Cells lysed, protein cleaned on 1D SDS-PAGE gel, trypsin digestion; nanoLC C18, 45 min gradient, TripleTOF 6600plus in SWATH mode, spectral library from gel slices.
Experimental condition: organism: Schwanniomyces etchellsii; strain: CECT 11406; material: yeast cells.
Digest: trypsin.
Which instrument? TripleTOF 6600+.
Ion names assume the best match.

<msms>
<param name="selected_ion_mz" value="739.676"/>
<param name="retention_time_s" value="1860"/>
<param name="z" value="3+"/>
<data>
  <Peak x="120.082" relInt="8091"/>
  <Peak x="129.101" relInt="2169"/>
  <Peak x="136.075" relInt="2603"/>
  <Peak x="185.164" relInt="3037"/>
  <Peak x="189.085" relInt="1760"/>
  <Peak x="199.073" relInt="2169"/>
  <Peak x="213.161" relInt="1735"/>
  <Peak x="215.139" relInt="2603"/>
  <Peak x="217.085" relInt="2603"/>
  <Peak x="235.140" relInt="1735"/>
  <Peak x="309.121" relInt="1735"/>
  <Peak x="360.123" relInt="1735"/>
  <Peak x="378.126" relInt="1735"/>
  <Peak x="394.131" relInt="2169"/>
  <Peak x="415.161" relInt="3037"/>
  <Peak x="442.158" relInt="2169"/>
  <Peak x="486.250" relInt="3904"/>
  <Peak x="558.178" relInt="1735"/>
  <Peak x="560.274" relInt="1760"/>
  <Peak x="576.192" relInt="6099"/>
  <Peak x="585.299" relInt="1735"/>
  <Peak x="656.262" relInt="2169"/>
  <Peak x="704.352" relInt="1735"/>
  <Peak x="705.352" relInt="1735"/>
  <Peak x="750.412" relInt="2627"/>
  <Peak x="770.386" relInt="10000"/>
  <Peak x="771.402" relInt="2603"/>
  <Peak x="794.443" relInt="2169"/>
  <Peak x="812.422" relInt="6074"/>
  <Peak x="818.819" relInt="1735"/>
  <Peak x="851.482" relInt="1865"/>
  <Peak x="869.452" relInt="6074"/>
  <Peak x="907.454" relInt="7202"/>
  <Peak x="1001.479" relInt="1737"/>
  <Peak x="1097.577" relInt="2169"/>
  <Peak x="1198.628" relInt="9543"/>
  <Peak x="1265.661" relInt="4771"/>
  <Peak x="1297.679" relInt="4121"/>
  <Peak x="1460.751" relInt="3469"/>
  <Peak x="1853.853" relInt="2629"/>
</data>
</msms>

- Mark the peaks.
  y4 = 486.250, y7 +GQV = 770.386, y8 +V = 869.452, y10 +DL = 1097.577, y11 +T = 1198.628, y12 +V = 1297.679, y13 +Y = 1460.751, y14 2+ +Y = 812.422, y16 +DD = 1853.853, b2 +ES = 217.085, b2-H2O = 199.073, b5-H2O = 576.192, a2 = 189.085, LV-CO internal = 185.164, LV internal = 213.161, imm. F = 120.082, imm. Y = 136.075

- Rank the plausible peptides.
  ESFDDYYVTDLVGQVSSHR (0.99)

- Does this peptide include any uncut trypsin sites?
  No site was missed.